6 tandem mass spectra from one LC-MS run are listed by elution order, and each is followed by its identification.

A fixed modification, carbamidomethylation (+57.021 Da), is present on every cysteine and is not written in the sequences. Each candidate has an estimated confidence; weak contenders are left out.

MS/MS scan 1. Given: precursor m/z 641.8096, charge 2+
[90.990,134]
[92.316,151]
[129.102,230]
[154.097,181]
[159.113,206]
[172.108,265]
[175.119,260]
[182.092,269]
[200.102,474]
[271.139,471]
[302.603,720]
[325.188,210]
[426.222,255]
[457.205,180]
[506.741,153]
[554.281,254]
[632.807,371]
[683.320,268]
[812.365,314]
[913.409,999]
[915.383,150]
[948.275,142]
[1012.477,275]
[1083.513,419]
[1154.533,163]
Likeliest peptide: QAAVTEEQHNR
Match probability: 99%
Other contenders: nothing close
Measured neutral mass: 1281.605 Da
Explained peaks: y1 at 175.119 | y3 at 426.222 | y4 at 554.281 | y5 at 683.320 | y6 at 812.365 | y7 at 913.409 | y7^2 at 457.205 | y8 at 1012.477 | y8^2 at 506.741 | y9 at 1083.513 | b2 at 200.102 | b3 at 271.139 | b2-H2O at 182.092 | a2 at 172.108 | precursor-H2O^2 at 632.807

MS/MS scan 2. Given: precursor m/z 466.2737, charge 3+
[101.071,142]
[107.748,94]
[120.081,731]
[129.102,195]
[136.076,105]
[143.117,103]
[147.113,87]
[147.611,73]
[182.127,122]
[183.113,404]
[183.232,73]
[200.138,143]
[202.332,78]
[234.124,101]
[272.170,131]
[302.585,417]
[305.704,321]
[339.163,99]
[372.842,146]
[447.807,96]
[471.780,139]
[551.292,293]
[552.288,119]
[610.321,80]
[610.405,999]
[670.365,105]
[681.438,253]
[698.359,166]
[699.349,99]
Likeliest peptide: QVGAVNFAPLKPR
Match probability: 90%
Other contenders: nothing close
Measured neutral mass: 1395.799 Da
Explained peaks: y2 at 272.170 | y5 at 610.405 | y5^2 at 305.704 | y6 at 681.438 | y8^2 at 471.780 | b4-NH3 at 339.163 | b6-H2O at 551.292 | b7-H2O at 698.359 | b7-NH3 at 699.349 | a1 at 101.071 | a2 at 200.138 | F immonium at 120.081

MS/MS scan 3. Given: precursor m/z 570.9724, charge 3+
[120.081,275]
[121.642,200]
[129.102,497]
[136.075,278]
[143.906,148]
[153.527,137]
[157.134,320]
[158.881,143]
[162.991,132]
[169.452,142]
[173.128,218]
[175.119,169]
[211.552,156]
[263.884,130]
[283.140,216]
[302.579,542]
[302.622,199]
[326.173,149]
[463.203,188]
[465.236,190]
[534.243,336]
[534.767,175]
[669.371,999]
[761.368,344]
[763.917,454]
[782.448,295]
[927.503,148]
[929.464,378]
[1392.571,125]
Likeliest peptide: RIVNADIPANLAQCR
Match probability: 90%
Other contenders: nothing close
Measured neutral mass: 1709.895 Da
Explained peaks: y1 at 175.119 | y3 at 463.203 | y4 at 534.243 | y6 at 761.368 | y8 at 929.464 | y8^2 at 465.236 | b6 at 669.371 | b7 at 782.448 | internal-PAN at 283.140 | internal-DIP at 326.173

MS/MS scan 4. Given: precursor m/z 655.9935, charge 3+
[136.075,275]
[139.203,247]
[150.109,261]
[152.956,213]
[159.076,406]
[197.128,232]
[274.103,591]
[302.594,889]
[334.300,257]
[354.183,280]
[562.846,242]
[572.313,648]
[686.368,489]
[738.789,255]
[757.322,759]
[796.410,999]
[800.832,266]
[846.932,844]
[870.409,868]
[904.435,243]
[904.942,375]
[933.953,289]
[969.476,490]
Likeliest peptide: TGDTGYIDNRDNLVLSGR
Match probability: 90%
Other contenders: nothing close
Measured neutral mass: 1964.959 Da
Explained peaks: y10^2 at 572.313 | y12^2 at 686.368 | y14^2 at 796.410 | y15^2 at 846.932 | b2 at 159.076 | b3 at 274.103 | Y immonium at 136.075

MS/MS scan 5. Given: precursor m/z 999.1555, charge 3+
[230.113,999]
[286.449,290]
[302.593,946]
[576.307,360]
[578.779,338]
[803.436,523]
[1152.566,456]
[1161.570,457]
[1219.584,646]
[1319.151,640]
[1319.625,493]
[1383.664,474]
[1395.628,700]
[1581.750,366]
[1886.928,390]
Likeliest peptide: TQESLDEGVEKVTAIDQSFDQVGTKDR
Match probability: 90%
Other contenders: nothing close
Measured neutral mass: 2994.445 Da
Explained peaks: y5 at 576.307 | y7 at 803.436 | y10 at 1152.566 | y12 at 1395.628 | y21^2 at 1161.570 | y24^2 at 1319.151 | y25^2 at 1383.664 | b2 at 230.113

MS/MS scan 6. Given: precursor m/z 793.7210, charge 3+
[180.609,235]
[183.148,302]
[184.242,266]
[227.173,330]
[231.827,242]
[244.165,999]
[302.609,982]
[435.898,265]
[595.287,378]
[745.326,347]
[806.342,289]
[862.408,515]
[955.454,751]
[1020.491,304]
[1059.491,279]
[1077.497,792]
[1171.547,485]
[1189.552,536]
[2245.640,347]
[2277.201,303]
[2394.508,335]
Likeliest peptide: GERWESPIFSIGSASESSDIPK
Match probability: 90%
Other contenders: nothing close
Measured neutral mass: 2378.141 Da
Explained peaks: y2 at 244.165 | y8 at 862.408 | y10 at 1020.491 | y11 at 1077.497 | b6 at 745.326 | b8 at 955.454 | b10 at 1189.552 | b10^2 at 595.287 | y11-H2O at 1059.491 | b10-H2O at 1171.547

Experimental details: Biological source: Aspergillus brasiliensis CBS 101740. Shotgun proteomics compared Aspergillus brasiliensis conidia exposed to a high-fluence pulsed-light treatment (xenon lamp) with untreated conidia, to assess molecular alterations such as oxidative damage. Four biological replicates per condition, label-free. Conditions of this sample: strain: CBS 101740; material: conidia; treatment: untreated control; dose: 0 J/cm2. Protease used: trypsin. Mass spectrometer used: Q Exactive HF.